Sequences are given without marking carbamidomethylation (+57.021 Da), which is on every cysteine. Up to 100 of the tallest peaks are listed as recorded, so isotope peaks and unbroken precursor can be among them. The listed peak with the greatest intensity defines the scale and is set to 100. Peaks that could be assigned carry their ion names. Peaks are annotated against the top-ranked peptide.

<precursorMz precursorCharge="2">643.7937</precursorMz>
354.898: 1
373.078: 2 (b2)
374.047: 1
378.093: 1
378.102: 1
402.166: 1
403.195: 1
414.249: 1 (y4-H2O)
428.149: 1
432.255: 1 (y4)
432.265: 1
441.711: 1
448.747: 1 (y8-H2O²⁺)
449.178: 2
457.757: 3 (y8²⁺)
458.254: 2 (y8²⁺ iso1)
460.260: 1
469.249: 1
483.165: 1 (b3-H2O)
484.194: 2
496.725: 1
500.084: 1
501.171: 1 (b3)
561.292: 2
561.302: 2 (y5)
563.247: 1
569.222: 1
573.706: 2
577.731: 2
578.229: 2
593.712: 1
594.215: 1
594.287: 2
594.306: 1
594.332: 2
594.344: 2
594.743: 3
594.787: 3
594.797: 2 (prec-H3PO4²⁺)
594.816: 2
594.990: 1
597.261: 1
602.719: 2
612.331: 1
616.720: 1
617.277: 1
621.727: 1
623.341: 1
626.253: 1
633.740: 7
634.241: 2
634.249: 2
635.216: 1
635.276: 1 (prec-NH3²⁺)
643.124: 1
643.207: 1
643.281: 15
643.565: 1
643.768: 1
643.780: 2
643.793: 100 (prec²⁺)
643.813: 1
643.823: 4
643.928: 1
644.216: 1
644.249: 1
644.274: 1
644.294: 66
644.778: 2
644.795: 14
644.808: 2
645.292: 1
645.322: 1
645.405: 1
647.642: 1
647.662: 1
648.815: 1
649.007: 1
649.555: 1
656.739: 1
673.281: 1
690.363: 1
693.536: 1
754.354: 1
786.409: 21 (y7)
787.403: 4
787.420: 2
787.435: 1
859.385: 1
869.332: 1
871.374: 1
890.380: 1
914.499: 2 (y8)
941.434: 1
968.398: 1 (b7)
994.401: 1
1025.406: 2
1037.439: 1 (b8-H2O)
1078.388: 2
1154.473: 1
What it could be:
  Y(ph)EKPQELSGR, 99%
Elemental formula: C52H84N15O21P
Monoisotopic mass: 1285.5704 Da
Share of listed intensity explained: 41%
Bond coverage: 5 of 9
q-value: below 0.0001
Source protein: Lysine-specific demethylase 2B (KDM2B, Q8NHM5)
Protein positions: 806-815
Neutral mass: 1285.573 Da
Order not fixed by the main ion series: Y1-E2, P4-Q5, S8-R10

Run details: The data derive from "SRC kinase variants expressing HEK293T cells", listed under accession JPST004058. The sample material stems from Homo sapiens. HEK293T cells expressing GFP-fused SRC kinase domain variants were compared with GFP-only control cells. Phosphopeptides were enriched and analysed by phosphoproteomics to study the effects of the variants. Experimental condition: strain: HEK293T; material: cell lysate; extract: TiO2 phosphopeptide enrichment. The proteins had been digested by trypsin.